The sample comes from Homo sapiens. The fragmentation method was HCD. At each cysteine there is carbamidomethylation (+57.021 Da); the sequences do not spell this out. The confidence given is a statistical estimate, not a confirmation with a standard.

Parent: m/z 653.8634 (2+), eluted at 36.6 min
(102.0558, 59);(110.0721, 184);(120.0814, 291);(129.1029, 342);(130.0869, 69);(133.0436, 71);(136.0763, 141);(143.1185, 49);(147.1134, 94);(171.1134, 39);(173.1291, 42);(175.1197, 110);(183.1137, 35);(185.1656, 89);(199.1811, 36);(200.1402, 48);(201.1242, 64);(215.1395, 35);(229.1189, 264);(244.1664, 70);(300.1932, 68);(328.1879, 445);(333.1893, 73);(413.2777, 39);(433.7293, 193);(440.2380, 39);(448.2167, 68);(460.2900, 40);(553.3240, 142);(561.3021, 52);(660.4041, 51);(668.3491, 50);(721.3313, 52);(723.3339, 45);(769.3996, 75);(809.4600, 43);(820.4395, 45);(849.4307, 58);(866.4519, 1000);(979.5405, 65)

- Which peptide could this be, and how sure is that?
  LDVIPTDIHQR
Confidence in the match: almost certain
Other contenders: none found

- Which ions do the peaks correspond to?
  [(175.1197, "y1 +R"), (440.2380, "y3 +HQ"), (553.3240, "y4 +I"), (668.3491, "y5 +D"), (769.3996, "y6 +T"), (866.4519, "y7 +P"), (433.7293, "y7 2+"), (979.5405, "y8 +I"), (229.1189, "b2 +LD"), (328.1879, "b3 +V"), (849.4307, "y7-NH3"), (201.1242, "a2"), (300.1932, "a3"), (110.0721, "imm H")]

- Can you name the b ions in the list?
  b2 and b3.